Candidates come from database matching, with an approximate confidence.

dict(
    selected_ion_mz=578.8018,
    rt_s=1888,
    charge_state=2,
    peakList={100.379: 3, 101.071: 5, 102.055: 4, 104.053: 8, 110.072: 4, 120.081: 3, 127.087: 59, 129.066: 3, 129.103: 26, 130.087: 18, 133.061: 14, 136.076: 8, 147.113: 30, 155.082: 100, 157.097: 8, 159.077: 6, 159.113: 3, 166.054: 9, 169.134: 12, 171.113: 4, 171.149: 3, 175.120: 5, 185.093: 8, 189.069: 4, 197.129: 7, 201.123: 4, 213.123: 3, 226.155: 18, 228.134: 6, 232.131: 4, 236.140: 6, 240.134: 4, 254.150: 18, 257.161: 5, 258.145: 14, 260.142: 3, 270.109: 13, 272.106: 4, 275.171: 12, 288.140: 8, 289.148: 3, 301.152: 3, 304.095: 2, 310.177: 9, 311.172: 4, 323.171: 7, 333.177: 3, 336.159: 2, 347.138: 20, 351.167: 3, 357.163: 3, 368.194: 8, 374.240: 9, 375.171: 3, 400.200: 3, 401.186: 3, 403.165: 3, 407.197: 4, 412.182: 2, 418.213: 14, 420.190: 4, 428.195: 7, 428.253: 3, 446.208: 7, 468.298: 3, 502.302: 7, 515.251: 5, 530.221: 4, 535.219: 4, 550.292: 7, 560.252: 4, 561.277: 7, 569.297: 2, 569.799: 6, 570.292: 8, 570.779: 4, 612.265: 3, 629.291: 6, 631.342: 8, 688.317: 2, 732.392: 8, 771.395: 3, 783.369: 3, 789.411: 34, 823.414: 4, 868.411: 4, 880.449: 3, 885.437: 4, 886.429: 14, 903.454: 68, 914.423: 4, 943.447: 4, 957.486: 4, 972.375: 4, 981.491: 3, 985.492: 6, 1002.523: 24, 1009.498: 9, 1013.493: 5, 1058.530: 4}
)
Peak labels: y1 147.113; y2 275.171; y3 374.240; y4 502.302; y5 631.342; y6 732.392; y7 789.411; y8 903.454; y9 1002.523; y10²⁺ 550.292; b2 155.082; b3 254.150; b4 368.194; b8 783.369; y1-H2O 129.103; y1-NH3 130.087; y2-H2O 257.161; y2-NH3 258.145; y7-H2O 771.395; y8-H2O 885.437; y8-NH3 886.429; y9-NH3 985.492; b3-H2O 236.140; b4-NH3 351.167; a2 127.087; a3 226.155; prec-H2O²⁺ 569.799; prec-NH3²⁺ 570.292; GT internal 159.077; PV-CO internal 169.134; PV internal 197.129; QV internal 228.134; PVN internal 311.172; imm Q 101.071; imm E 102.055
Best candidate: GPVNGTEQVQK
Posterior probability: 99%
Formula: C48H81N15O18; Precursor error: +0.6 ppm; Explained intensity: 63%; Bond coverage: 10 of 10; Species: Gallus gallus; Measured neutral mass: 1155.589 Da; Order not fixed by the main ion series: none

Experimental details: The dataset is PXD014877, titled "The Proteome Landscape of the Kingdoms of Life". Recorded for this sample: organism: Gallus gallus; fraction: high-pH fraction 7. Proteolysis was carried out with trypsin. Peptides were fragmented with HCD and the spectra were recorded on Q Exactive.